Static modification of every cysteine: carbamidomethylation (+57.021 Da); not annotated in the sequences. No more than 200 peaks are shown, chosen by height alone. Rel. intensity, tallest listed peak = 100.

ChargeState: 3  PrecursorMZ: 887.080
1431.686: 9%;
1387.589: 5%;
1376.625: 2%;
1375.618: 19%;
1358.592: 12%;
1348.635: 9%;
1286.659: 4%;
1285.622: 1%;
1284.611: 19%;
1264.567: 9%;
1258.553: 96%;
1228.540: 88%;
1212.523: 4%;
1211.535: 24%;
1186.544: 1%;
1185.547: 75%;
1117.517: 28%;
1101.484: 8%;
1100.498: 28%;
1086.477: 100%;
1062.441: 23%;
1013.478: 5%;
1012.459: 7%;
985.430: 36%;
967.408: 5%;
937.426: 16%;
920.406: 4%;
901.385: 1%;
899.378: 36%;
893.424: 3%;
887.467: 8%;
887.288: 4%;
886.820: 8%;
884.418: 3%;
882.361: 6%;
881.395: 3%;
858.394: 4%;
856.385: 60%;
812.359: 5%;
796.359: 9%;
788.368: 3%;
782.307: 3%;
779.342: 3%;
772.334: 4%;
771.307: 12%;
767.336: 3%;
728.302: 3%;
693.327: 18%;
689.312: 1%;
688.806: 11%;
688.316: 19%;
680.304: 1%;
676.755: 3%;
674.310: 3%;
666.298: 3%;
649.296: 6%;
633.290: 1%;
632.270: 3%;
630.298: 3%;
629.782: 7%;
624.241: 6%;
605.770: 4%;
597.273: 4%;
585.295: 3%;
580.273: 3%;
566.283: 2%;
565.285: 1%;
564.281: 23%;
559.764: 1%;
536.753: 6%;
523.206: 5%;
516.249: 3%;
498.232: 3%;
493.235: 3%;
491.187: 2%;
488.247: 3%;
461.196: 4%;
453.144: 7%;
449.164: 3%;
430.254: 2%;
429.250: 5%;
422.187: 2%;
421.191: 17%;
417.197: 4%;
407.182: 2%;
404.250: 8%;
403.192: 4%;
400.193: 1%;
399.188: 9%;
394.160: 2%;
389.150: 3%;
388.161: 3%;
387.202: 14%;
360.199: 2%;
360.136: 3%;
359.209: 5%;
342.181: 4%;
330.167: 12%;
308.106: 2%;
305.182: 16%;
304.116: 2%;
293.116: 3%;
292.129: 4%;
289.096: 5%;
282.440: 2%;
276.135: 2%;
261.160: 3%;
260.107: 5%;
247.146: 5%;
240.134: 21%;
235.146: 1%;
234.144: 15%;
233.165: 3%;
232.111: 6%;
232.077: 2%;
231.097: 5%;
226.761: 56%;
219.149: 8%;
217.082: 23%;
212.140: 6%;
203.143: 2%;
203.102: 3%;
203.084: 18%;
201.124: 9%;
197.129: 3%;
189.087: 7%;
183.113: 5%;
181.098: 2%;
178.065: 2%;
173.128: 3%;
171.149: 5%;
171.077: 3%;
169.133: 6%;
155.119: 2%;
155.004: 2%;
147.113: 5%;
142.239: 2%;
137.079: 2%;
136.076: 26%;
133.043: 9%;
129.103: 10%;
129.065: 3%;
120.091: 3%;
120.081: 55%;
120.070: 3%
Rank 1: TDLSYKDNYQFVVTEYECVASK (prob. 99%)
PTMs: only the fixed ones; Monoisotopic mass: 2658.2159 Da; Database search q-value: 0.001; Precursor neutral mass: 2658.218 Da; Order taken from the database: T1-D2, Y5-N8
Peak annotations: 147.113 is y1 +K; 234.144 is y2 +S; 305.182 is y3 +A; 404.250 is y4 +V; 564.281 is y5 +C; 693.327 is y6 +E; 856.385 is y7 +Y; 985.430 is y8 +E; 1086.477 is y9 +T; 1185.547 is y10 +V; 1284.611 is y11 +V; 1431.686 is y12 +F; 217.082 is b2 +TD; 330.167 is b3 +L; 417.197 is b4 +S; 937.426 is b8; 1100.498 is b9 +Y; 1228.540 is b10 +Q; 1375.618 is b11 +F; 688.316 is b11++; 129.103 is y1-H2O; 967.408 is y8-H2O; 399.188 is b4-H2O; 403.192 is b7-H2O++; 920.406 is b8-NH3; 1211.535 is b10-NH3; 605.770 is b10-H2O++; 1358.592 is b11-NH3; 893.424 is b15-H2O++; 189.087 is a2; 881.395 is prec-NH3+++; 173.128 is int(LS-CO); 183.113 is int(LS-H2O); 201.124 is int(LS); 203.102 is int(TE-CO); 219.149 is int(FV-CO); 231.097 is int(TE); 232.111 is int(CV-CO); 247.146 is int(FV); 260.107 is int(CV); 276.135 is int(QF); 292.129 is int(YQ); 389.150 is int(ECV); 394.160 is int(TEY); 453.144 is int(YEC); 523.206 is int(TEYE); 120.081 is imm F; 133.043 is imm C(cam); 136.076 is imm Y; 137.079 is imm Y 13C; 235.146 is y2 13C; 400.193 is b4-H2O 13C; 565.285 is y5 13C; 1186.544 is y10 13C; 1285.622 is y11 13C; 1376.625 is b11 13C

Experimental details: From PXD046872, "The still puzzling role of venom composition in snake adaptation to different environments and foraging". The proteins underwent trypsin digestion. The spectra were recorded on Orbitrap Exploris 480.